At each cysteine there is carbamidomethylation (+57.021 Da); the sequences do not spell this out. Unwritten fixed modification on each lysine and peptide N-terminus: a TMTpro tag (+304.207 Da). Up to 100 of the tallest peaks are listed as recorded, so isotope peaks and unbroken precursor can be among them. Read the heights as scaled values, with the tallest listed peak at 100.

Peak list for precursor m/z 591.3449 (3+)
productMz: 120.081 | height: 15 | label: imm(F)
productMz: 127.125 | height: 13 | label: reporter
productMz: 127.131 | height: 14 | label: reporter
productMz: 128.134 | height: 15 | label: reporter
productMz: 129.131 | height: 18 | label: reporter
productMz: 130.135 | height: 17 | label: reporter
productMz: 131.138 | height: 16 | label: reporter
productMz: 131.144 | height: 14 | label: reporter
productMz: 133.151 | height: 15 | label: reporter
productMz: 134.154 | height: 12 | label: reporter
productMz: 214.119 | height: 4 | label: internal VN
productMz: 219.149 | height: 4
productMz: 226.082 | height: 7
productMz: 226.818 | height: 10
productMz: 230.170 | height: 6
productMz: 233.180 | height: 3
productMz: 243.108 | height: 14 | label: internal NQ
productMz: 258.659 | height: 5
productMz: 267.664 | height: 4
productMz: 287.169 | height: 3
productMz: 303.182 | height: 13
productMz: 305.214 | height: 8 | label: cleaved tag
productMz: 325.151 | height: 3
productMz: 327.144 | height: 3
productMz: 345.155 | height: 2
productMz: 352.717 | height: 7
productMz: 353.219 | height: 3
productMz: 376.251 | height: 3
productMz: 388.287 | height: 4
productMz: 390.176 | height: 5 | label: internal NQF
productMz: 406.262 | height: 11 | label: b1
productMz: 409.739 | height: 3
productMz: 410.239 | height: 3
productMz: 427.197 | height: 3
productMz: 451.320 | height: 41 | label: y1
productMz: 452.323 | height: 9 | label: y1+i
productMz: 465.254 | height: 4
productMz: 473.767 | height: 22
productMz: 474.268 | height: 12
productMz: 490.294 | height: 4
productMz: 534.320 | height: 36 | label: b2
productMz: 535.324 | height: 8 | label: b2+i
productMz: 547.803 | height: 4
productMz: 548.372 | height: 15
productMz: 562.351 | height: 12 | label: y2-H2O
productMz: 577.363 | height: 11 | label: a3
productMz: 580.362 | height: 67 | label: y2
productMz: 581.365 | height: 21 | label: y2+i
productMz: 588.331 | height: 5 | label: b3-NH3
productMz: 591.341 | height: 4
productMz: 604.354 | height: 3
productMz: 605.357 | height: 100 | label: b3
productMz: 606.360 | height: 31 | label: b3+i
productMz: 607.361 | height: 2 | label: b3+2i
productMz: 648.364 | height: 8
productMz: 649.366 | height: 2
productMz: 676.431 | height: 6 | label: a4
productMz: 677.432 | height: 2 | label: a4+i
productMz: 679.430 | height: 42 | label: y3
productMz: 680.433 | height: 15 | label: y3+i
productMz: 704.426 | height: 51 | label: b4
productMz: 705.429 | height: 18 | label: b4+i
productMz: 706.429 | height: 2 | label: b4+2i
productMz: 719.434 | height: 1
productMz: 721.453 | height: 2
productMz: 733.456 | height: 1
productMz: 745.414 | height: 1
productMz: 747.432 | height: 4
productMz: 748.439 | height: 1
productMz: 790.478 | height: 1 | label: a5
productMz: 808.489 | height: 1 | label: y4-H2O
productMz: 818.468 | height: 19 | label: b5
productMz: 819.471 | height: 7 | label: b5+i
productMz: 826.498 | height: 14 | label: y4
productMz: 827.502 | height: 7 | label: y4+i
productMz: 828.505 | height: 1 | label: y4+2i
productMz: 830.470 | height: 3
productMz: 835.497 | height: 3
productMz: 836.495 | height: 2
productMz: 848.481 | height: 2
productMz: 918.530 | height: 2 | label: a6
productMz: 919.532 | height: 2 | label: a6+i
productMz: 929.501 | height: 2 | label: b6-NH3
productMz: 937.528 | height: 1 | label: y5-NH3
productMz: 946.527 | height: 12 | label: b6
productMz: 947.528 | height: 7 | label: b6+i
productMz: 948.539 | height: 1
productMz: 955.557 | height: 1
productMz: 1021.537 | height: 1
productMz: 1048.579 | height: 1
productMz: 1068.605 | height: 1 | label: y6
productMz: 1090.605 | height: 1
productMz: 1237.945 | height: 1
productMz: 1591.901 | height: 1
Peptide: TQAVNQFVEK [0.99]
Mods: only the fixed ones
Intensity explained: 79%
Bonds covered: 9 of 9
From protein: Geranyltranstransferase (yqiD, Q6MR95)
Residues: 15-24
Species: Bdellovibrio bacteriovorus
Observed mass: 1771.013 Da
Probable second peptide in the scan: ANTGVTLEPINSQNAPK (4+), giving 490.29 b2; 548.37 y2; 591.34 b3; 648.36 b4; 733.46 y4; 747.43 b5; 848.48 b6; 948.54 y6; 1090.61 b8

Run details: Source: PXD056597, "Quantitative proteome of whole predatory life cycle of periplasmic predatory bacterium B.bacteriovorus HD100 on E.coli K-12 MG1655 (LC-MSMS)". Sample from Bdellovibrio bacteriovorus HD100. Sample conditions: strain: HD100 and K-12 MG1655; material: cell pellet; genotype: wild type; medium: Ca/HEPES buffer. The digest was prepared with trypsin. The peptides were measured on Orbitrap Fusion Lumos.